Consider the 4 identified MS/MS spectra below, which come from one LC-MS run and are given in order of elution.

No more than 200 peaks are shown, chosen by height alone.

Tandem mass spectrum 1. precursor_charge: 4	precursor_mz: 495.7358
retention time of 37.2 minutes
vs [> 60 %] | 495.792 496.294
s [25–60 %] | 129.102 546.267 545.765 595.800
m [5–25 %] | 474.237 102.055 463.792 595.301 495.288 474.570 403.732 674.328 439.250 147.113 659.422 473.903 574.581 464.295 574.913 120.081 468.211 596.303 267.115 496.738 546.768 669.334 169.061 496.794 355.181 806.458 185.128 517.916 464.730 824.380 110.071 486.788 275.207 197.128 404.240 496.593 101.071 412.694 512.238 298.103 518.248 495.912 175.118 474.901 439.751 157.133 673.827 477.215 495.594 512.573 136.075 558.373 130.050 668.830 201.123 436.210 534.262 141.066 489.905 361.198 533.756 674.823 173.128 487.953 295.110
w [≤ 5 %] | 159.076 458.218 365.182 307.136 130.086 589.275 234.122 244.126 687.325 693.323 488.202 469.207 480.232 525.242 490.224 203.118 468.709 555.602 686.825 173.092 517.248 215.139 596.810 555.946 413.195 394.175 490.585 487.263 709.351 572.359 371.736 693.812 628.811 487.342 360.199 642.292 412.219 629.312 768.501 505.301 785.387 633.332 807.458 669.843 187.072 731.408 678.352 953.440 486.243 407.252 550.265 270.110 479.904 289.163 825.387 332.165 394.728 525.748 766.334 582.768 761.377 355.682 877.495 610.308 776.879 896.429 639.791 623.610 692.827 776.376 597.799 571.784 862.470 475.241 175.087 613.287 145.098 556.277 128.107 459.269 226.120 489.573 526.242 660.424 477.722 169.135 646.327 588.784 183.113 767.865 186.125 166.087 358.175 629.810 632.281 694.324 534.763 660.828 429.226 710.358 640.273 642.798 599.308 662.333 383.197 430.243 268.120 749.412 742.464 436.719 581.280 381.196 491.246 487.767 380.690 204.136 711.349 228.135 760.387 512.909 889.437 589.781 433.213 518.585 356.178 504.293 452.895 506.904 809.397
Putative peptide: EGELNDKQLEDGM[+15.9949]TEKK
Probability correct: 99%
Interpreted peaks: y1 = 147.113, y2 = 275.207, y4 = 505.301, y6 = 709.351, y6(2+) = 355.181, y7 = 824.380, y7(2+) = 412.694, y8(2+) = 477.215, y9(2+) = 533.756, y9(3+) = 356.178, y12(3+) = 479.904, y13(2+) = 776.376, y13(3+) = 517.916, y14(3+) = 555.602, b2 = 187.072, y1-H2O = 129.102, y1-NH3 = 130.086, y7-CH4SO = 760.387, y8-H2O(2+) = 468.211, y9-NH3(2+) = 525.242, y10-H2O(2+) = 588.784, y10-NH3(2+) = 589.275, y13-NH3(2+) = 767.865, b2-H2O = 169.061, b3-H2O = 298.103, a1 = 102.055, a2 = 159.076, Imm-Q = 101.071, y6(2+) M+1 = 355.682, y7(2+) M+1 = 413.195, y8-H2O(2+) M+1 = 468.709, y8-H2O(2+) M+2 = 469.207, y13(3+) M+1 = 518.248, y13(3+) M+2 = 518.585, y9-NH3(2+) M+1 = 525.748, y9(2+) M+1 = 534.262, y9(2+) M+2 = 534.763, y10-NH3(2+) M+1 = 589.781, y6 M+1 = 710.358, y13(2+) M+1 = 776.879, y7 M+1 = 825.387
Apparently also in the isolation window: LAM[+15.9949]TAAIRK, 2+, precursor 495.79. Ions: b2 = 185.128, b3 = 332.165, b4 = 433.213, y5 = 558.373, y6 = 659.422, y7 = 806.458, y8 = 877.495

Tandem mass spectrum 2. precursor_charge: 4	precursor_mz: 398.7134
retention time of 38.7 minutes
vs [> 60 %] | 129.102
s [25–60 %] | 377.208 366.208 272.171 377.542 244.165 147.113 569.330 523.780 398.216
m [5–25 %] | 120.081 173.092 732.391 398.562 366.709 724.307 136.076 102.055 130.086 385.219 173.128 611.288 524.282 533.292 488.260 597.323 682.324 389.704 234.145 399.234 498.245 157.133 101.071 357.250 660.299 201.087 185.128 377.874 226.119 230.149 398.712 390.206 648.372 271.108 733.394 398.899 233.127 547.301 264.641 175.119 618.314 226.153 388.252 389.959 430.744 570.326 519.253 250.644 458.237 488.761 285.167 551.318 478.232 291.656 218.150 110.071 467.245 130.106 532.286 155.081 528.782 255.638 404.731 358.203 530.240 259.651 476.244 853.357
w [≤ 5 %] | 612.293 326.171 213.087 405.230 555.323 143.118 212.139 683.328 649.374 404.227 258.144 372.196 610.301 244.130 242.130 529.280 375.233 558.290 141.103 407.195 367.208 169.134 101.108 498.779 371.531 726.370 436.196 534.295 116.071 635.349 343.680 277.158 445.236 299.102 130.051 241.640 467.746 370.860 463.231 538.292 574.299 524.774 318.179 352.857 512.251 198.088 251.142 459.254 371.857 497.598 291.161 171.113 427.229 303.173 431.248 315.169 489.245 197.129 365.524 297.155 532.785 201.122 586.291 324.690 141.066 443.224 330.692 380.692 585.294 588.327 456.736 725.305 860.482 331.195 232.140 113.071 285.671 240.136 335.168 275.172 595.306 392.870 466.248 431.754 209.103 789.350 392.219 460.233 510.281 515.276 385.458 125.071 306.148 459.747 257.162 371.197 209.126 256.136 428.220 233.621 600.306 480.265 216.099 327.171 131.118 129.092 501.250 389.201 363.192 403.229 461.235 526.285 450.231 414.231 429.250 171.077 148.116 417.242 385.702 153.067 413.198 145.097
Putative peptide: TKQSTADKYPDLPK
Probability correct: 99%
Interpreted peaks: y1 = 147.113, y2 = 244.165, y3 = 357.250, y5 = 569.330, y5(2+) = 285.167, y6 = 732.391, y7 = 860.482, y7(2+) = 430.744, y8(2+) = 488.260, y9(2+) = 523.780, y10(2+) = 574.299, y13(3+) = 497.598, b2 = 230.149, b3 = 358.203, b4 = 445.236, b9(2+) = 512.251, b12(3+) = 450.231, y1-H2O = 129.102, y1-NH3 = 130.086, y2-H2O = 226.153, y5-H2O = 551.318, b2-H2O = 212.139, b4-H2O = 427.229, b4-NH3 = 428.220, b5-H2O(2+) = 264.641, b6-NH3 = 600.306, a4 = 417.242, p(4+) = 398.712, PDL internal = 326.171, DKY internal = 407.195, Imm-Q = 101.071, Imm-K = 101.108, Imm-Y = 136.076, y1-H2O M+1 = 130.106, y1 M+1 = 148.116, y5(2+) M+1 = 285.671, y7(2+) M+1 = 431.248, y7(2+) M+2 = 431.754, y8(2+) M+1 = 488.761, y9(2+) M+1 = 524.282, y6 M+1 = 733.394

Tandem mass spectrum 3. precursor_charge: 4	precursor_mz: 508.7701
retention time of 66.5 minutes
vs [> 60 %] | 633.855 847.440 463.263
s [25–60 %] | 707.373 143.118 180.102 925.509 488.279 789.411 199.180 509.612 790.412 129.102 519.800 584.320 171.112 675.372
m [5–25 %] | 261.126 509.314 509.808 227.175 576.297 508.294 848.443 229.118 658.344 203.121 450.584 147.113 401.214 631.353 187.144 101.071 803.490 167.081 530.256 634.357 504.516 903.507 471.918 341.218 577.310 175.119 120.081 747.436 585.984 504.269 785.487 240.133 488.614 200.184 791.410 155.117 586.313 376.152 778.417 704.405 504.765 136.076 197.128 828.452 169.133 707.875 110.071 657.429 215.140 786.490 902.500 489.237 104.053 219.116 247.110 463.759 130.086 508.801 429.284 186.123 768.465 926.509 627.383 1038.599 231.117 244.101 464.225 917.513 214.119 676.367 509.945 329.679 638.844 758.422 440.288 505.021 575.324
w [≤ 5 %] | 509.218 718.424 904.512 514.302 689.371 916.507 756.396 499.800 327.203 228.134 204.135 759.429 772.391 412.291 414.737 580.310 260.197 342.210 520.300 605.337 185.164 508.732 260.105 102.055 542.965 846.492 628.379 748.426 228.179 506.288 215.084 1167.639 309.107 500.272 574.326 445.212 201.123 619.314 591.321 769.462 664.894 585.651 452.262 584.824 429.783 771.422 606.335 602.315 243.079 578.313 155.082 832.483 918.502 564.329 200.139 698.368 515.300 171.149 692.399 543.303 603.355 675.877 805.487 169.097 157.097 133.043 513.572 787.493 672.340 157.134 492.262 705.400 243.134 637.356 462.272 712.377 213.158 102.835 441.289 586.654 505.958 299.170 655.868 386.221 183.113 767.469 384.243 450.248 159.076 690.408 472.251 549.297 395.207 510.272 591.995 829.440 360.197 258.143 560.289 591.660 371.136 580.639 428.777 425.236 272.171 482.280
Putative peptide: QMQENKEQIAKLEAMLK
Probability correct: 90%
Interpreted peaks: y1 = 147.113, y2 = 260.197, y4 = 462.272, y5 = 591.321, y6 = 704.405, y7 = 832.483, y8(2+) = 452.262, y11(2+) = 637.356, y13(2+) = 758.422, y13(3+) = 505.958, b2 = 260.105, y1-H2O = 129.102, y1-NH3 = 130.086, y9-H2O(2+) = 499.800, y10-NH3(2+) = 564.329, y12-H2O(2+) = 692.399, b2-NH3 = 243.079, b3-NH3 = 371.136, b12-H2O(2+) = 712.377, a1 = 101.071, p-H2O(4+) = 504.269, p-NH3(4+) = 504.516, Imm-E = 102.055, Imm-M = 104.053, p-NH3(4+) M+1 = 504.765, y13(3+) M+1 = 506.288
Apparently also in the isolation window: IM[+15.9949]VELPGIKEPER, 3+, precursor 509.61. Ions: y1 = 175.119, b2 = 261.126, b3 = 360.197, y3 = 401.214, b4 = 489.237, y4 = 530.256, b7 = 756.396, y7 = 828.452, y8 = 925.509, y9 = 1038.599, y10 = 1167.639

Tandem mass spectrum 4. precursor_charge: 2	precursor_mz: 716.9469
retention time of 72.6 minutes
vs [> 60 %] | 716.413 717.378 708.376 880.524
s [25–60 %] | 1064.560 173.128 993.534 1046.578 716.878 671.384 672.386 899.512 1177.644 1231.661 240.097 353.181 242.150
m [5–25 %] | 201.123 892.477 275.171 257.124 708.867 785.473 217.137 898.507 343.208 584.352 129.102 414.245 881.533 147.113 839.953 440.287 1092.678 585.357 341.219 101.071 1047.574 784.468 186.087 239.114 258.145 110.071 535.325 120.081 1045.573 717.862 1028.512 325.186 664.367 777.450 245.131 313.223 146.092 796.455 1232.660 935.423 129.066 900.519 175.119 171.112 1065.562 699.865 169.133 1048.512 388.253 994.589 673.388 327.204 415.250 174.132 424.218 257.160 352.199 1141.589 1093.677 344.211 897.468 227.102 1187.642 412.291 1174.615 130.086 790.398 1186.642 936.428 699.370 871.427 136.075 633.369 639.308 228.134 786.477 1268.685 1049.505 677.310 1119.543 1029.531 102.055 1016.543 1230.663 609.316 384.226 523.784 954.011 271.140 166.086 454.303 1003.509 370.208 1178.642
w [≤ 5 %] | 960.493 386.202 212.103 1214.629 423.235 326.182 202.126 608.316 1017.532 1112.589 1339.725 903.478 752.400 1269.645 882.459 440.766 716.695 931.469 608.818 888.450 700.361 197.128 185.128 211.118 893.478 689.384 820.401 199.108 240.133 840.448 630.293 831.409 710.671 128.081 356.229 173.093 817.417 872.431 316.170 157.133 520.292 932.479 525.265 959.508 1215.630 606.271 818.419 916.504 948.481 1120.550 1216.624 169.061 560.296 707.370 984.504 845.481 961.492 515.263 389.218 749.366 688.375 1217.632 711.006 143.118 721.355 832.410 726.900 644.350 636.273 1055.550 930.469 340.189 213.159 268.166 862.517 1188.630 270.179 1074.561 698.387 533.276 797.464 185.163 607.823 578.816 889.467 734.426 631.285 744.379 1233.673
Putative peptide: LGAVVIPATHLLTK
Probability correct: 90%
Interpreted peaks: y1 = 147.113, y8 = 880.524, y8(2+) = 440.766, y10 = 1092.678, b2 = 171.112, b3 = 242.150, b4 = 341.219, b5 = 440.287, y1-H2O = 129.102, y1-NH3 = 130.086, y8-H2O = 862.517, a2 = 143.118, a4 = 313.223, a5 = 412.291, Imm-H = 110.071, y8 M+1 = 881.533, y10 M+1 = 1093.677
Apparently also in the isolation window: QQIATDIEFIQK, 2+, precursor 717.39. Ions: b2 = 257.124, y2 = 275.171, b3 = 370.208, y3 = 388.253, y4 = 535.325, y5 = 664.367, y6 = 777.450, y7 = 892.477, y9 = 1064.560, y10 = 1177.644

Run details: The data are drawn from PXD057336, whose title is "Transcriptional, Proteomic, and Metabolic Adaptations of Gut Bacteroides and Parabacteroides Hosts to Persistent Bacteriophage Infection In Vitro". The study asks how gut Bacteroides and Parabacteroides hosts adapt to persistent phage infection (crAss-like and other phages), allowing phage and host to coexist. Four phage-host pairs were serially co-cultured with phage, or without phage as controls, for 5 days in FAB medium, with 4 biological replicates each. Cell pellets and culture supernatants were collected at mid-log phase on day 5 for proteomics. The protease used was trypsin. How were the spectra acquired? On Orbitrap Exploris 480, using HCD.